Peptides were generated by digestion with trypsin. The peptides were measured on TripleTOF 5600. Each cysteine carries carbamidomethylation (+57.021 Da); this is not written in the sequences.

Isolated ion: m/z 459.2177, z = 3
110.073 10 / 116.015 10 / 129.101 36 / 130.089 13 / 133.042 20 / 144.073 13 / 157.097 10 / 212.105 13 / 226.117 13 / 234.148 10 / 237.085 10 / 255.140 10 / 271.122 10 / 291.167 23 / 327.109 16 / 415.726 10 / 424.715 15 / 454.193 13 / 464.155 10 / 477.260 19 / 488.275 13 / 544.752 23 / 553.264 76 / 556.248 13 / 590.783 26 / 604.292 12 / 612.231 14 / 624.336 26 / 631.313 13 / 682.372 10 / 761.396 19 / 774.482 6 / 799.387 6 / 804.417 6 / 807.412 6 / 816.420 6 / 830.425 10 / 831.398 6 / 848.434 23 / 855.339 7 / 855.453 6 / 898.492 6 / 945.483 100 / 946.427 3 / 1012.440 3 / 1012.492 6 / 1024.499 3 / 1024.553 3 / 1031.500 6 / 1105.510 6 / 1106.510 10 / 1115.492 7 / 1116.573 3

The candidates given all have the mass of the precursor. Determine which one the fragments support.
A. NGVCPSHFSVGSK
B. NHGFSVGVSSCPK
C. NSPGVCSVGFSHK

It is A, NGVCPSHFSVGSK. The counts of b and y ions that match are 11 for A, 1 for B and 2 for C.

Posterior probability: 99%
Assigned peaks: 234.148 is y_2, 291.167 is y_3, 477.260 is y_5, 624.336 is y_6, 761.396 is y_7, 848.434 is y_8, 424.715 is y_8++, 945.483 is y_9, 1105.510 is y_10, 553.264 is y_10++, 631.313 is y_12++, 129.101 is y_1-H2O, 130.089 is y_1-NH3, 830.425 is y_8-H2O, 831.398 is y_8-NH3, 544.752 is y_10-NH3++, 157.097 is internal GV, 110.073 is immonium H, 133.042 is immonium C(cam)